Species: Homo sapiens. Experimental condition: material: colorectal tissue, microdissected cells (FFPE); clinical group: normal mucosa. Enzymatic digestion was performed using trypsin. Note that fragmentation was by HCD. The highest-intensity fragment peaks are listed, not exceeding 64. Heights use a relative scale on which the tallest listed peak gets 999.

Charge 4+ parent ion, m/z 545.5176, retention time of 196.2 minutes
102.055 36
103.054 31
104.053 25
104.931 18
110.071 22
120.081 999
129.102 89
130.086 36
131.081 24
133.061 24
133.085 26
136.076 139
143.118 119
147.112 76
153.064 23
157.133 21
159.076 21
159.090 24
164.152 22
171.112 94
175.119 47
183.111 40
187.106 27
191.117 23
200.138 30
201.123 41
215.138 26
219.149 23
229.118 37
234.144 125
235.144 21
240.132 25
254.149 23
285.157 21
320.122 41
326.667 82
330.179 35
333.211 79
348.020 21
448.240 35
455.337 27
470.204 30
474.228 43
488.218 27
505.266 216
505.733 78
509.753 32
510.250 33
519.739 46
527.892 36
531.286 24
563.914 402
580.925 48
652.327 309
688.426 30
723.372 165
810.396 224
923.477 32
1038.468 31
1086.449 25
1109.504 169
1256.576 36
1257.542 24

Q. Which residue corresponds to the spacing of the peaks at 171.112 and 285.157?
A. The gap comes to 114.045. The residue that fits is asparagine (N), residue mass 114.043.

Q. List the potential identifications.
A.
* VANILHDDC(cam)AFLSAFGDVSK [99%]

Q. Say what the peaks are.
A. 110.071 immonium H, 120.081 immonium F, 129.102 y1-H2O, 130.086 y1-NH3, 131.081 int. SA-CO, 143.118 a2, 147.112 y1, 159.076 int. SA, 171.112 b2, 183.111 int. LS-H2O, 187.106 int. VS, 201.123 int. LS, 234.144 y2, 285.157 b3, 320.122 int. FGD, 326.667 y6++, 333.211 y3, 448.240 y4, 505.266 y5, 519.739 b9++, 652.327 y6, 723.372 y7, 810.396 y8, 923.477 y9, 1038.468 b9, 1109.504 b10, 1256.576 b11

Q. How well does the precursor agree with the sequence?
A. The expected m/z is 545.5177, making the error -0.1 ppm.

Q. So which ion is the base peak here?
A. m/z 120.081 is immonium F: the immonium ion of phenylalanine.

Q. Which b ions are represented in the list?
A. b2, b3, b9, b10 and b11.

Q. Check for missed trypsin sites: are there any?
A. No missed sites.